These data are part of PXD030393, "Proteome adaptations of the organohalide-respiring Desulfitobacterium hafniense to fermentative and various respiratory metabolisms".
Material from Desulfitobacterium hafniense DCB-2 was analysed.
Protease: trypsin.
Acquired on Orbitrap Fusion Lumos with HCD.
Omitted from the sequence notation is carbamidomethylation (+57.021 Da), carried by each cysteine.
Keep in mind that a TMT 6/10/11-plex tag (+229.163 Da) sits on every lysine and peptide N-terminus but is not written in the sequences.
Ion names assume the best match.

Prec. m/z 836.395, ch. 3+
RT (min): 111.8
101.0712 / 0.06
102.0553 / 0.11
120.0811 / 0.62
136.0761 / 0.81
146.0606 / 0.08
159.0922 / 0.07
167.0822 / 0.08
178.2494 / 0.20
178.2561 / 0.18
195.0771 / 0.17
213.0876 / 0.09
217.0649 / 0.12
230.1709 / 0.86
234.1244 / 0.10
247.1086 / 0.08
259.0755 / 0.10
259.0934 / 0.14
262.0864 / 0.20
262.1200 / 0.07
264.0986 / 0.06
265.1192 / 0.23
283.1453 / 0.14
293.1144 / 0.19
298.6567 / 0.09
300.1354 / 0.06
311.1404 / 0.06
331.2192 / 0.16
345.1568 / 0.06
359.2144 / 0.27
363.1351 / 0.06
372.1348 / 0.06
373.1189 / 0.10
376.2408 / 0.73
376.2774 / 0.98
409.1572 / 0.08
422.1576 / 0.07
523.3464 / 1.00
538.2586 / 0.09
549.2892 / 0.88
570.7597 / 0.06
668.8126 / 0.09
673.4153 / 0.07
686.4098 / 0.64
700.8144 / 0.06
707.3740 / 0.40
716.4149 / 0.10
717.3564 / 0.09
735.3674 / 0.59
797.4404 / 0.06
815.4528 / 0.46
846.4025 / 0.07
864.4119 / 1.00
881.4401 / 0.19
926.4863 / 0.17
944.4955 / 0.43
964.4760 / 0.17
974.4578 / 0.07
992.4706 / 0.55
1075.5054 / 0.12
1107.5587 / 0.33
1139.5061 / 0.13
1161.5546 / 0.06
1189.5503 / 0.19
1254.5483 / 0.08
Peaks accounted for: y1 +K = 376.2774; y2 +F = 523.3464; y3 +Y = 686.4098; y4 +E = 815.4528; y5 +E = 944.4955; y6 +Y = 1107.5587; b1 +E = 359.2144; b2 +W[+3.9949] = 549.2892; b3 +W = 735.3674; b4 +E = 864.4119; b5 +Q = 992.4706; b6 +M[+15.9949] = 1139.5061; y4-H2O = 797.4404; y5-H2O = 926.4863; b3-H2O = 717.3564; b4-H2O = 846.4025; b5-H2O = 974.4578; b6-CH4SO = 1075.5054; b7-CH4SO = 1189.5503; a1 = 331.2192; a3 = 707.3740; a5 = 964.4760; int NF-CO = 234.1244; int EE = 259.0934; int M[+15.9949]N = 262.0864; int NF = 262.1200; int YE-CO = 265.1192; int FY-CO = 283.1453; int YE = 293.1144; int FY = 311.1404; int M[+15.9949]NF = 409.1572; int YEE = 422.1576; immonium Q = 101.0712; immonium E = 102.0553; immonium F = 120.0811; immonium Y = 136.0761; immonium W = 159.0922; whole tag = 230.1709
Best hit: EW[+3.9949]WEQM[+15.9949]NFYEEYFK
ID confidence: 90%
Matched intensity: 80% | Backbone bonds with an ion: 12 of 13 | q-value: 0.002 | Organism: Desulfitobacterium hafniense | Precursor neutral mass: 2506.163 Da